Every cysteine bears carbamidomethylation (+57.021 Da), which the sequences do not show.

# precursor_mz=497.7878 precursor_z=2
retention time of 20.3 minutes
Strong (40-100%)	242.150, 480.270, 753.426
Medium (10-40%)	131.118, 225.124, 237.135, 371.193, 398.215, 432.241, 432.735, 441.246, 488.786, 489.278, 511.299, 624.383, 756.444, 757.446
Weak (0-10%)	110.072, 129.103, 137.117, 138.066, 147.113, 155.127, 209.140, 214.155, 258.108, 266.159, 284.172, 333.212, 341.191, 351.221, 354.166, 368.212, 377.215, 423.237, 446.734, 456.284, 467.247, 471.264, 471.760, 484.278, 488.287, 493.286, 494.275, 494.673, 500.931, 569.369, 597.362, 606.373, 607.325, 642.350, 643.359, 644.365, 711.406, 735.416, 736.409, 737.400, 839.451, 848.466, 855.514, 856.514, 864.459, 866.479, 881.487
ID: LQELINHK
Certainty: near certain, 99%
Calculated mass: 993.5607 Da
Share of listed intensity explained: 70%
Backbone bonds with an ion: 7 of 7
Measured neutral mass: 993.561 Da
Residues the ladder does not order: none
Assigned peaks:
- y6+, 753.426
- b2+, 242.150
- y7++, 441.246
- precursor-NH3++, 489.278
- y5+, 624.383
- y7-NH3++, 432.735
- b3+, 371.193
- y4+, 511.299
- precursor-H2O++, 488.786
- b2-NH3+, 225.124
- y3+, 398.215
- y7-H2O++, 432.241
- b4+, 484.278
- y6-H2O+, 735.416
- immonium H, 110.072
- y2+, 284.172
- y1+, 147.113
- y7+, 881.487
- y7-NH3+, 864.459
- a2+, 214.155
- b5+, 597.362
- b7+, 848.466
- y6++, 377.215
- a4+, 456.284
- int. QE, 258.108
- b4-NH3+, 467.247
- b3-NH3+, 354.166
- a5+, 569.369
- y1-H2O+, 129.103
- y2-H2O+, 266.159
- y4-H2O+, 493.286
- y4-NH3+, 494.275
- y6-H2O++, 368.212
- b6+, 711.406

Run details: The data were collected using HCD fragmentation. Origin: chemical peptide synthesis.